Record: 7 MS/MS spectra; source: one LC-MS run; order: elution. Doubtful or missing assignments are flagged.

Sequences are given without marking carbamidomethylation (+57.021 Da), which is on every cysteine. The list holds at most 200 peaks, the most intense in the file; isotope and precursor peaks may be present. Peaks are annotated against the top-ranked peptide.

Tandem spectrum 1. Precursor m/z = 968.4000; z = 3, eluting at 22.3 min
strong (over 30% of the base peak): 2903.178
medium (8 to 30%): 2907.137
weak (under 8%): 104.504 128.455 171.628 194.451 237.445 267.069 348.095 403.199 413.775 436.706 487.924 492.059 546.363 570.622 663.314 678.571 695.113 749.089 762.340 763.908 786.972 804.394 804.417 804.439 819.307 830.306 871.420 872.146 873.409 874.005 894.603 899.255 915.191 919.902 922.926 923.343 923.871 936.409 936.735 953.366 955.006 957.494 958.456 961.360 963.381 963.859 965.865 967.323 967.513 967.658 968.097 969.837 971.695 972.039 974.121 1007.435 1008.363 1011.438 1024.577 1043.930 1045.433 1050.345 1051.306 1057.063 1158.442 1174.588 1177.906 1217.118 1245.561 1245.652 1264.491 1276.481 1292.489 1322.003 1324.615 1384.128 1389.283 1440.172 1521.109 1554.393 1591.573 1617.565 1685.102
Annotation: 819.31: b7, 871.42: y9, 1007.44: y20^2, 1008.36: b19-NH3^2, 1158.44: b22^2, 1322.00: b26-NH3^2, 2903.18: p
Best candidate: MEIDESNAGSSKEEAGETS[+79.9663]PADESGAPK - 15%; or MEIDESNAGSS[+79.9663]KEEAGETSPADESGAPK - 15%; or MEIDESNAGS[+79.9663]SKEEAGETSPADESGAPK - 15%; or MEIDES[+79.9663]NAGSSKEEAGETSPADESGAPK - 5%; or another sequence or form - 50%
Observed mass: 2902.178 Da

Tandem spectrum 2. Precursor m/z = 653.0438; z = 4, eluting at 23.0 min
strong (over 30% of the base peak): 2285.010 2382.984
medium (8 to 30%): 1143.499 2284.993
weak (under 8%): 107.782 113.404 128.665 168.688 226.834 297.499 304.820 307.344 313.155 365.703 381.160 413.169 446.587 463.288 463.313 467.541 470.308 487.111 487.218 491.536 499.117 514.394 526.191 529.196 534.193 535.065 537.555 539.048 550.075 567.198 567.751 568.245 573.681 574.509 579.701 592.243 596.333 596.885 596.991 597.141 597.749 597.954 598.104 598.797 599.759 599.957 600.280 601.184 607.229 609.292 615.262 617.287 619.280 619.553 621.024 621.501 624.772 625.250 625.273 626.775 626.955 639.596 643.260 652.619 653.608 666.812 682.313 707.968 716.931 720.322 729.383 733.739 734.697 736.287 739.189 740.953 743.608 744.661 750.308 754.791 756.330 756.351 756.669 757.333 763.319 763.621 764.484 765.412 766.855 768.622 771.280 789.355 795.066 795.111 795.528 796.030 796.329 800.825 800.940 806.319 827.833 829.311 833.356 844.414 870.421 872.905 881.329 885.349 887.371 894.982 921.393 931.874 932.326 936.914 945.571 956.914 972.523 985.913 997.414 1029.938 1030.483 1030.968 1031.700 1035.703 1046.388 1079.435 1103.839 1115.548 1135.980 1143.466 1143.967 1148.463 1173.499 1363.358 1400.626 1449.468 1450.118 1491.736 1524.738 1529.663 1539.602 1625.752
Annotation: 413.17: internal PEGE, 463.29: y4, 600.28: y10-NH3^2, 624.77: y21^4, 643.26: internal PEGEET, 729.38: y6, 844.41: y7, 921.39: y15^2, 931.87: b16-H2O^2, 985.91: y16^2, 1143.47: y19^2, 1143.97: y19^2 M+1, 1400.63: y12-H3PO4, 1529.66: y13-H3PO4, 2285.01: y20-H3PO4, 2382.98: y20
Best candidate: LLPEGEETLES[+79.9663]DDEKDEHTSKK - 65%; or LLPEGEET[+79.9663]LESDDEKDEHTSKK - 30%
Protein: UPF0690 protein C1orf52 (C1orf52, Q8N6N3); Observed mass: 2608.146 Da

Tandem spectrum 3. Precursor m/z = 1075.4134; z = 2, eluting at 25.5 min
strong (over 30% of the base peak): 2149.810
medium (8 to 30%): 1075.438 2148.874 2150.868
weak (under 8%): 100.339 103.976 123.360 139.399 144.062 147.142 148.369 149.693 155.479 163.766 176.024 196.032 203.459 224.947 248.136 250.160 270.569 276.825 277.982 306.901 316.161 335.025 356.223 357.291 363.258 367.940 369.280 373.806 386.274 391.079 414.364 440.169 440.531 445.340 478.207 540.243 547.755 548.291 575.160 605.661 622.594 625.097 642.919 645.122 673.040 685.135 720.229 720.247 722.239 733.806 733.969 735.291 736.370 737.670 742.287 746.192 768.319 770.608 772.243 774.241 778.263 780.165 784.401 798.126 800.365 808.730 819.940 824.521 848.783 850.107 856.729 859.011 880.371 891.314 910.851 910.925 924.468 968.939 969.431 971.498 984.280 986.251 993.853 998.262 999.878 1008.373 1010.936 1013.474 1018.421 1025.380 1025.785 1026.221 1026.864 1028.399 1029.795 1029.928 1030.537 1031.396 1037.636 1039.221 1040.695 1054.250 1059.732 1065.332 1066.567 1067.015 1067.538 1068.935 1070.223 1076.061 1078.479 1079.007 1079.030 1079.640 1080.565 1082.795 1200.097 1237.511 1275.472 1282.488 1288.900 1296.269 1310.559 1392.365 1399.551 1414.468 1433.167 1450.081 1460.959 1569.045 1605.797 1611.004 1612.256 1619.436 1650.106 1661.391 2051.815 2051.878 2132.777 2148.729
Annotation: 548.29: y4, 720.23: b7, 736.37: y6, 984.28: b9, 993.85: b18-NH3^2, 1414.47: b13, 2149.81: p
Best candidate: S[+79.9663]EAGHASS[+79.9663]PDSEVTSLCQK - 20%; or S[+79.9663]EAGHASSPDSEVTS[+79.9663]LCQK - 10%; or S[+79.9663]EAGHASSPDS[+79.9663]EVTSLCQK - 5%; or SEAGHAS[+79.9663]S[+79.9663]PDSEVTSLCQK - 5%; or another sequence or form - 60%
Observed mass: 2148.812 Da

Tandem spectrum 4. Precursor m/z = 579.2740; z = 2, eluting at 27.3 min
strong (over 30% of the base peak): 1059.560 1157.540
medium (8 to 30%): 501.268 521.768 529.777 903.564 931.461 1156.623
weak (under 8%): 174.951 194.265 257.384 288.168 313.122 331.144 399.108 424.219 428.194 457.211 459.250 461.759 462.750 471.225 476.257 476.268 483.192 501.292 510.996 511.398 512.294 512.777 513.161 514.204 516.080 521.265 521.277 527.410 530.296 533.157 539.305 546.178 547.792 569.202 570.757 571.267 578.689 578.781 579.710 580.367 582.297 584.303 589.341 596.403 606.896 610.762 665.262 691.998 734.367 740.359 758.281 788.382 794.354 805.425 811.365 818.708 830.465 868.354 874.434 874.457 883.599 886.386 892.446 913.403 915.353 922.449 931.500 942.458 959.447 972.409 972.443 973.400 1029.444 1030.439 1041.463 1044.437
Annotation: 471.23: b5-H3PO4, 476.26: y4, 569.20: b5, 570.76: p-NH3^2, 584.30: b6-H3PO4, 589.34: y5, 665.26: b6-NH3, 788.38: b8-H3PO4, 805.43: y7, 868.35: b8-H2O, 874.43: y8-H3PO4, 886.39: b8, 931.46: y9-H3PO4, 972.41: y8, 1029.44: y9, 1030.44: y9 M+1, 1157.54: p
Best candidate: KGS[+79.9663]SELGFPR - 90%; or KGSS[+79.9663]ELGFPR - 10%
Elemental formula: C47H77N14O18P; Theoretical neutral mass: 1156.5278 Da; Share of listed intensity explained: 38%; Protein: RING finger protein 208 (RNF208, Q9H0X6); Observed mass: 1156.533 Da

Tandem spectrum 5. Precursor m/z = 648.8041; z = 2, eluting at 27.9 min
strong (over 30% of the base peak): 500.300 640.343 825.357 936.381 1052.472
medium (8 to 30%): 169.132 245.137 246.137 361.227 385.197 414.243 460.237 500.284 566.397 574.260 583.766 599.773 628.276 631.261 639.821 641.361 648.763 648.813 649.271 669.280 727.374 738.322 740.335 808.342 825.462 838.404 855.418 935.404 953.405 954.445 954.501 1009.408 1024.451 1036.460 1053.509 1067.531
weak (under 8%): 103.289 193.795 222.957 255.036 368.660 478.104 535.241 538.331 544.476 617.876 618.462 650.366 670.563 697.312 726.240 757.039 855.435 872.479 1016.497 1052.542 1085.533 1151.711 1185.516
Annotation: 245.14: b2, 500.28: y4, 640.34: y6-H3PO4, 727.37: y7-H3PO4, 738.32: y6, 825.36: y7, 855.44: y8-H3PO4, 935.40: y8-H2O, 936.38: y8-NH3, 953.41: y8, 954.50: y9-H3PO4, 1009.41: b9, 1052.47: y9, 1085.53: y10-H3PO4
Best candidate: IMVQSAS[+79.9663]PDIR - 99%
Elemental formula: C51H90N15O20PS; Theoretical neutral mass: 1295.5945 Da; Share of listed intensity explained: 40%; Protein: Kinesin-like protein KIF13B (KIF13B, Q9NQT8); Observed mass: 1295.594 Da

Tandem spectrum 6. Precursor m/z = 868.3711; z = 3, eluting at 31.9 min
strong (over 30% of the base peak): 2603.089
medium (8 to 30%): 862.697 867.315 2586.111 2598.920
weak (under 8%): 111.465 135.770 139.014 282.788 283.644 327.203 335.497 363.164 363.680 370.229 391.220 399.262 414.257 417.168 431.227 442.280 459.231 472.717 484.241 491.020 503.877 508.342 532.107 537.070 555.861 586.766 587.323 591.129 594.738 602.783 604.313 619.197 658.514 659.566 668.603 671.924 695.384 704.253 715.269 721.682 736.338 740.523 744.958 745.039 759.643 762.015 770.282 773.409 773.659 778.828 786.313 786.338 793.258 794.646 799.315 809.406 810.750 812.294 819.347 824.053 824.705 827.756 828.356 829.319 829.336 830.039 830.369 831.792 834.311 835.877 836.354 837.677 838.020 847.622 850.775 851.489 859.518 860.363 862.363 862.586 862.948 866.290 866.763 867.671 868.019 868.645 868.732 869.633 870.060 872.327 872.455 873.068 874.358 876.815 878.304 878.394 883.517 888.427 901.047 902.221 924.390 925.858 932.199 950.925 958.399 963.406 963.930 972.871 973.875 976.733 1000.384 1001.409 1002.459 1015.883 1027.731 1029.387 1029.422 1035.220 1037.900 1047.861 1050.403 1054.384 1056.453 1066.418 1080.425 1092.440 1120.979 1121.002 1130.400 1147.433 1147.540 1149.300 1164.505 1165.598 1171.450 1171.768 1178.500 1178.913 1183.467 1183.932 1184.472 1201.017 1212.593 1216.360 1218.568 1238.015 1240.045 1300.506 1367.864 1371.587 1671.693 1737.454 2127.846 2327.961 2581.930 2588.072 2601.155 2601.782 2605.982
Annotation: 363.16: b3, 442.28: y4, 459.23: b4-NH3, 586.77: y11-H3PO4^2, 602.78: b10^2, 604.31: b5, 862.36: p-H2O^3, 862.70: p-H2O^3 M+1, 1000.38: y17^2, 1002.46: y9, 1015.88: b17-NH3^2, 1120.98: y19^2, 1164.51: y20^2, 1238.02: y21^2, 2127.85: y18, 2327.96: y20, 2603.09: p
Best candidate: QFSIQAEDERES[+79.9663]TDDESNPLGR - 40%; or QFSIQAEDEREST[+79.9663]DDESNPLGR - 30%; or QFSIQAEDERESTDDES[+79.9663]NPLGR - 20%
Protein: E3 ubiquitin-protein ligase TRIP12 (TRIP12, Q14669); Observed mass: 2602.091 Da

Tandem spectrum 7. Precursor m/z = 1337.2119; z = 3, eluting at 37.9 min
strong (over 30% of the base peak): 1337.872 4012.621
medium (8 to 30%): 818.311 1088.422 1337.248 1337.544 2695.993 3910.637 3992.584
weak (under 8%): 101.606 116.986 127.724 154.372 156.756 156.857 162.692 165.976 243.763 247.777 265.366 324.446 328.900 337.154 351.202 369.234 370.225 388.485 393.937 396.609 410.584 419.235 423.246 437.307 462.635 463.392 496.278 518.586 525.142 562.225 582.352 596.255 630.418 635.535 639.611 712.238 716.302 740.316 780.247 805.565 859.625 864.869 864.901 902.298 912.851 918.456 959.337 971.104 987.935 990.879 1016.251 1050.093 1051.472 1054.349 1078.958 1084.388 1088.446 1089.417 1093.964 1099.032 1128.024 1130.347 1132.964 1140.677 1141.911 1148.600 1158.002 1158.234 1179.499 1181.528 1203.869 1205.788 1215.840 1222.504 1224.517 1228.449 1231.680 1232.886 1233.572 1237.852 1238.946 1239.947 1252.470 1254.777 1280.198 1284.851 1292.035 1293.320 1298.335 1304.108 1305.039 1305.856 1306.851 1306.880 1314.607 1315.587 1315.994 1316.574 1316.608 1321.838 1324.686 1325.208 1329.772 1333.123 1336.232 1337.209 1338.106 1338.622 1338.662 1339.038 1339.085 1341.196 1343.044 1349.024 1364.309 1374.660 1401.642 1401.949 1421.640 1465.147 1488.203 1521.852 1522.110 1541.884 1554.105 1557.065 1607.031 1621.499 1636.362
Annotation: 562.23: b5, 716.30: b7, 818.31: y14^2, 1088.42: b10, 1089.42: b10 M+1, 1252.47: y21-H2O^2, 1314.61: b12, 1337.21: p^3, 1337.54: p^3 M+1, 1337.87: p^3 M+2, 1401.64: b13, 2695.99: y23
Best candidate: GDFQNPGDQELLSSEENYYSTSYSQSDSQCGS[+79.9663]PPR - 30%; or GDFQNPGDQELLSSEENYYSTSY[+79.9663]SQSDSQCGSPPR - 25%; or another sequence or form - 45%
Observed mass: 4008.614 Da

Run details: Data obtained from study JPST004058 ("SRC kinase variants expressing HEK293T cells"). Biological source: Homo sapiens. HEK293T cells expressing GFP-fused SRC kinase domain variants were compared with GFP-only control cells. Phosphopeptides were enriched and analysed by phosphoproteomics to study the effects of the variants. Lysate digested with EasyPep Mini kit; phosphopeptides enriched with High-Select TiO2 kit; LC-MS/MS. Experimental condition: strain: HEK293T; material: cell lysate; extract: TiO2 phosphopeptide enrichment; genotype: GFP only (control). The peptides result from digestion with trypsin.